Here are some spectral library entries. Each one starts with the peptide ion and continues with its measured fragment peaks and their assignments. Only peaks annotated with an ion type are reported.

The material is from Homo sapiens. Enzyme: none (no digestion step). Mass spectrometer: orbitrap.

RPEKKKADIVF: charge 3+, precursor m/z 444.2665
120.081	303	immonium F
166.087	428	y1
254.162	41	b2
383.204	39	b3
524.819	59	b9-H2O 2+
935.541	62	b8-H2O
953.555	187	b8
1038.643	270	a9
1066.638	999	b9
1137.709	753	a10
1165.705	735	b10
Confidence in the match: confident

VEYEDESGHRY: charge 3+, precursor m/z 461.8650
102.055	374	immonium E
136.076	999	immonium Y
201.124	790	a2
229.118	330	b2
365.667	183	y6-H2O 2+
408.140	105	YED internal
432.187	108	y7 2+
532.264	168	y4
578.237	146	y9 2+
619.295	529	y5
633.755	159	y10-H2O 2+
748.332	179	y6
863.368	853	y7
974.388	147	y8-H2O
992.408	507	y8
Confidence in the match: confident

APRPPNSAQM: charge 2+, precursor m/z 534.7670
84.045	106	immonium Q-NH3
101.071	249	immonium Q
150.059	186	y1
169.097	100	b2
260.107	283	y2-H2O
261.090	256	y2-NH3
278.117	109	y2
325.198	147	b3
633.347	160	b6
702.369	425	b7-H2O
720.379	557	b7
763.423	434	a8
773.407	114	b8-H2O
791.417	999	b8
919.472	462	b9
Confidence in the match: confident

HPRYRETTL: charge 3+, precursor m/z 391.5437
86.097	173	immonium L/I
110.072	504	immonium H
132.102	66	y1
420.218	23	b6 2+
922.474	291	b7-H2O
940.478	23	b7
1013.528	250	a8
1018.534	35	y8-NH3
1023.513	102	b8-H2O
1035.559	999	y8
1041.525	49	b8
1172.620	244	precursor
Confidence in the match: fairly confident